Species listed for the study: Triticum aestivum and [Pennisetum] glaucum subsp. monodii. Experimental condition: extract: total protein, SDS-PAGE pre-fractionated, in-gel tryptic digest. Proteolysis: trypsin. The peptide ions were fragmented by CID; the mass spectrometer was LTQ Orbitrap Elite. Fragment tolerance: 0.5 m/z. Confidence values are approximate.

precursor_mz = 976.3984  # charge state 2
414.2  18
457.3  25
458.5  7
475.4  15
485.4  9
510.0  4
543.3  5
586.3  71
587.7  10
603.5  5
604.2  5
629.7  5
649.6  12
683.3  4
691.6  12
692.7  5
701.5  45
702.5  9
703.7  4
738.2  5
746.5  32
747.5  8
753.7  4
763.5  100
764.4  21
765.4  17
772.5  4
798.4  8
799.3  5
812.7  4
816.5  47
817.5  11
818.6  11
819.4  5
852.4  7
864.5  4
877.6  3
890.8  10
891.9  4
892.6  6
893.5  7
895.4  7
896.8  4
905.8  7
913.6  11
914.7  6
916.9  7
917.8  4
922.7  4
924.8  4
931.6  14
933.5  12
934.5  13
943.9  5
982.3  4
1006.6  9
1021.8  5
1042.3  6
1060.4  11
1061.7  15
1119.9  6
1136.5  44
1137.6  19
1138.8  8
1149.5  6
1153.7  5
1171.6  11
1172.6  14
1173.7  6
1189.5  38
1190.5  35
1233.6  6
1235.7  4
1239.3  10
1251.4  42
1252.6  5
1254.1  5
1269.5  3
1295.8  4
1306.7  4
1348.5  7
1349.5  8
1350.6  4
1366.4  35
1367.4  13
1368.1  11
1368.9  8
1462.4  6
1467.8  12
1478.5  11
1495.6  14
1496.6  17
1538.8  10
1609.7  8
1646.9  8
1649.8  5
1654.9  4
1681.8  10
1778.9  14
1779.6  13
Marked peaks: 414.2 [b3+]; 457.3 [y5+ or a4+]; 485.4 [b4+]; 586.3 [y6+]; 683.3 [y7-H2O+]; 701.5 [y7+]; 702.5 [y7+ M+1]; 746.5 [b6-NH3+]; 747.5 [b6-NH3+ M+1]; 763.5 [b6+]; 764.4 [b6+ M+1]; 798.4 [y8-H2O+]; 816.5 [y8+]; 817.5 [y8+ M+1]; 864.5 [a7+]; 931.6 [y9+]; 1042.3 [y10-H2O+]; 1060.4 [y10+]; 1136.5 [b9+]; 1137.6 [b9+ M+1]; 1189.5 [y11+]; 1190.5 [y11+ M+1]; 1233.6 [b10-H2O+]; 1251.4 [b10+]; 1252.6 [b10+ M+1]; 1348.5 [b11-H2O+]; 1349.5 [b11-NH3+]; 1350.6 [b11-NH3+ M+1]; 1366.4 [b11+]; 1367.4 [b11+ M+1]; 1467.8 [y13+]; 1478.5 [b12-NH3+]; 1495.6 [b12+]; 1538.8 [y14+]; 1609.7 [b14+]
Interpretation: RQEAYDEEDDDEGGAPR
Confidence: very high, 99%
PTMs: none | Elemental formula: C77H114N24O36 | Theoretical neutral mass: 1950.7828 Da | Precursor neutral mass: 1950.782 Da | Order not fixed by the main ion series: R1-E3, Y5-D6, A15-R17